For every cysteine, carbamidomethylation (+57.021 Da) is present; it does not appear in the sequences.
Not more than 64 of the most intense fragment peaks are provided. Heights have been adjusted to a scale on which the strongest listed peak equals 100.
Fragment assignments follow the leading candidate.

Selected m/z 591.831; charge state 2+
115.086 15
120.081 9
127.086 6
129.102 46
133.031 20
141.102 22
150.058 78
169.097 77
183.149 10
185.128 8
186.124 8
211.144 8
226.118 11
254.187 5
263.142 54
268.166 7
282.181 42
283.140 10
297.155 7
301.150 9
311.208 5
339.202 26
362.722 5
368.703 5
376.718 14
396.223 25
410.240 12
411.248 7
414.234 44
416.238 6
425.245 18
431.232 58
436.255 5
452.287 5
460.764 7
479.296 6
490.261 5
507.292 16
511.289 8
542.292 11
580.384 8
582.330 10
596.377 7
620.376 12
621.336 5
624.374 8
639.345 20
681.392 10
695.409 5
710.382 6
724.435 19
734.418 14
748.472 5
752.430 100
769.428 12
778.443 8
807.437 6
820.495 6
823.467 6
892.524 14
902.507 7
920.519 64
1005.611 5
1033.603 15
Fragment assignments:
141.10 → int AP-CO
150.06 → y1
169.10 → int AP
183.15 → int LP-CO
185.13 → int AL
211.14 → int LP
226.12 → int GAP
263.14 → y2
268.17 → int PLG
282.18 → int PAL
283.14 → b3-H2O
297.16 → int GAPA
301.15 → b3
339.20 → int PLGA
376.72 → b8++
396.22 → b4-H2O
414.23 → b4
416.24 → b9-H2O++
425.25 → b9++
431.23 → y4
436.26 → int PLGAP
460.76 → b10++
507.29 → int PLGAPA
511.29 → b5
596.38 → a6
624.37 → b6
681.39 → b7
724.44 → a8
734.42 → b8-H2O
752.43 → b8
769.43 → y8
892.52 → a10
902.51 → b10-H2O
920.52 → b10
1005.61 → a11
1033.60 → b11
Best hit: GDKLPLGAPALM (confident)
Modifications: none
Molecular formula: C53H91N13O15S
Calculated mass: 1181.6478 Da
Neutral mass: 1181.647 Da
Cleavage: one end was not made by the enzyme

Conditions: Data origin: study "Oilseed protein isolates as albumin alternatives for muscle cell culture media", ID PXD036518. The sample: organism: Brassica napus; material: rapeseed protein isolate; extract: alkaline extraction, acid precipitation, soluble at pH 7.2, ultrafiltration 3 kDa. Protease used: trypsin. Fragmentation by HCD; spectra measured on Orbitrap Exploris 480.